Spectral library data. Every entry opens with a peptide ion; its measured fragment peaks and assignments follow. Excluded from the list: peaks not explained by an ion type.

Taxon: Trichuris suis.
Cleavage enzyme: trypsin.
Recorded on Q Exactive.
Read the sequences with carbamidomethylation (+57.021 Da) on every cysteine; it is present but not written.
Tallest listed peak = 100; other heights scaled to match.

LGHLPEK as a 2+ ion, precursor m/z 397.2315
70.066 61 immonium P
84.045 4 immonium E-H2O
84.081 72 immonium K-NH3
86.097 47 immonium L/I
102.055 9 immonium E
110.072 85 immonium H
129.102 60 y_1-H2O
130.086 52 y_1-NH3
143.118 100 a_2
147.113 57 y_1
171.113 5 b_2
199.108 8 internal PE-CO
223.155 46 internal HL-CO
227.103 23 internal PE
251.150 54 internal HL
258.146 12 y_2-H2O
276.156 10 y_2
290.161 25 b_3-H2O
308.172 81 b_3
312.179 66 y_5 2+
355.198 9 y_3-H2O
373.208 92 y_3
393.262 6 a_4
405.223 6 internal GHLP
421.257 14 b_4
477.244 6 internal HLPE
486.293 22 y_4
How sure: 99%

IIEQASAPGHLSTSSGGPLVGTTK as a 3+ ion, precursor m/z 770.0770
199.181 100 a_2
212.103 8 internal GGP
223.156 7 internal HL-CO
227.176 40 b_2
240.098 26 internal EQ-H2O
240.133 9 internal VGT-H2O
243.133 9 internal IE
248.161 10 y_2
251.149 11 internal HL
258.109 14 internal EQ
258.146 7 internal VGT
292.140 15 internal PGH
311.136 14 internal EQA-H2O
329.146 8 internal EQA
349.210 8 y_3
356.220 12 b_3
371.193 8 internal IEQ
388.219 11 y_4-H2O
405.225 19 internal PGHL
406.229 45 y_4
505.300 20 y_5
715.445 13 y_7
721.381 13 y_15 2+
772.462 14 y_8
789.924 11 y_17-NH3 2+
798.424 60 y_17 2+
829.480 20 y_9
833.943 13 y_18 2+
877.464 16 y_19 2+
912.974 18 y_20 2+
916.523 15 y_10
968.497 12 y_21-NH3 2+
1003.550 21 y_11
1032.531 11 y_22-H2O 2+
1041.530 17 y_22 2+
1104.596 19 y_12
1191.625 58 y_13
1304.703 22 y_14
1595.838 20 y_17
How sure: 99%

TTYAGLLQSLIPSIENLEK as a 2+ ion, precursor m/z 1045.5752
147.113 5 y_1
185.092 6 b_2-H2O
228.134 3 internal NL
235.106 4 internal YA
242.150 9 internal LQ
258.144 4 y_2-H2O
280.166 4 internal IPS-H2O
292.128 5 internal YAG
298.176 4 internal IPS
311.171 3 internal LQS-H2O
329.181 4 internal LQS
348.156 11 b_3-H2O
355.236 4 internal LLQ
357.178 3 internal IEN
366.166 3 b_3
405.214 4 internal YAGL
427.221 8 internal PSIE
476.214 8 b_5-H2O
503.283 11 y_4
541.261 7 internal PSIEN
579.315 6 a_6
589.299 14 b_6-H2O
607.312 8 b_6
632.326 12 y_5
654.349 10 internal PSIENL
702.386 8 b_7-H2O
720.394 4 b_7
745.407 5 y_6
832.445 3 y_7
911.484 6 y_8-H2O
912.472 9 y_8-NH3
917.471 3 b_9-H2O
929.494 100 y_8
1042.581 20 y_9
1155.673 6 y_10
1242.696 18 y_11
1352.734 3 y_12-H2O
1353.728 12 y_12-NH3
1370.761 8 y_12
1483.840 9 y_13
1653.951 3 y_15
How sure: 99%

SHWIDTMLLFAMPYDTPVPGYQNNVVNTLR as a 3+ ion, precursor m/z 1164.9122
261.124 5 internal PY
318.144 4 internal PGY
376.151 20 internal PYD
389.251 4 y_3
411.179 13 b_3
446.204 4 internal PGYQ
477.197 17 internal PYDT
492.734 4 b_8 2+
503.294 13 y_4
524.265 7 b_4
549.276 4 b_9 2+
574.249 4 internal PYDTP
602.365 15 y_5
639.289 5 b_5
673.318 7 internal PYDTPV
687.860 49 y_12 2+
701.434 6 y_6
722.323 4 b_6-H2O
740.335 7 b_6
815.479 6 y_7
853.367 11 b_7-H2O
871.377 17 b_7
929.519 13 y_8
956.471 4 a_8
966.456 5 b_8-H2O
984.461 34 b_8
1057.574 14 y_9
1069.555 4 a_9
1079.529 4 b_9-H2O
1097.546 30 b_9
1220.644 5 y_10
1244.612 17 b_10
1277.662 9 y_11
1315.651 29 b_11
1357.684 8 y_12-NH3
1374.714 100 y_12
1446.693 11 b_12
1447.696 11 b_12 iso1
1473.773 4 y_13
1570.835 37 y_14
1671.882 8 y_15
2047.023 9 y_18
How sure: 99%

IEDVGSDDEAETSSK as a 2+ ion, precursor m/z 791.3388
129.102 29 y_1-H2O
130.087 10 y_1-NH3
147.113 20 y_1
215.139 54 a_2
227.066 3 internal ED-H2O
234.146 7 y_2
243.134 52 b_2
245.077 15 internal ED
321.178 13 y_3
326.136 4 internal EDV-H2O
344.147 5 internal EDV
358.161 99 b_3
404.212 3 y_4-H2O
422.225 31 y_4
533.255 5 y_5-H2O
551.268 16 y_5
554.227 3 y_11-H2O 2+
622.305 21 y_6
733.343 3 y_7-H2O
751.351 13 y_7
866.371 19 y_8
981.399 16 y_9
1068.433 22 y_10
1107.445 11 y_11-H2O
1125.453 100 y_11
1206.518 4 y_12-H2O
1224.519 23 y_12
1321.525 4 y_13-H2O
1322.538 5 y_13-NH3
1339.544 33 y_13
1468.576 7 y_14
How sure: 99%